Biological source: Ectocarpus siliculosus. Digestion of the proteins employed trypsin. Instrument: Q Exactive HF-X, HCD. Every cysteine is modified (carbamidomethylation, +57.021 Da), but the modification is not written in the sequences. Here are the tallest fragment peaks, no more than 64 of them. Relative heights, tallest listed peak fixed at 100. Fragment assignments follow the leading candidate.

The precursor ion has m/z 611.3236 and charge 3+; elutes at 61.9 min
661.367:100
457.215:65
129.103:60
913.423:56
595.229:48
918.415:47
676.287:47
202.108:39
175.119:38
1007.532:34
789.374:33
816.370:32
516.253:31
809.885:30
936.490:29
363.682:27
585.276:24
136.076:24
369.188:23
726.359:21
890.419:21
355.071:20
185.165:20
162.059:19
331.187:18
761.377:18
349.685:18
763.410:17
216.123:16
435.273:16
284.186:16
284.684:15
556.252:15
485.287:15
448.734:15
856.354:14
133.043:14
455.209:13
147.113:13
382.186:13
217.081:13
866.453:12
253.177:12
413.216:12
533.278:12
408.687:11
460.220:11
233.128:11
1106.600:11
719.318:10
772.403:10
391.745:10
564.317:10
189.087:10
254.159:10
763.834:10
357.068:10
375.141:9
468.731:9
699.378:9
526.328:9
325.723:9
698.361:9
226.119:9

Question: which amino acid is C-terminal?
Residue: arginine (R).

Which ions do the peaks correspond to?
y1+ +R (175.12), y3+ +FL (435.27), y4+ +E (564.32), y5+ +P (661.37), y5++ (331.19), y7+ +FQ (936.49), y8+ +A (1007.53), y9+ +V (1106.60), b2+ +TD (217.08), b6+ (726.36), b6++ (363.68), b7++ +V (413.22), b8++ +A (448.73), y6-NH3+ (772.40), a2+ (189.09), a6+ (698.36), int(PFH) (382.19)

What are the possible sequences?
TDKPFHVAFQPEFLR (firm)

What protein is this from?
GDP-mannose 6-dehydrogenase (ALGD1, D7G3J5), residues 141 to 155; number of other genes with the same peptide: 1.

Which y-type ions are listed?
y1, y3, y4, y5, y7, y8 and y9.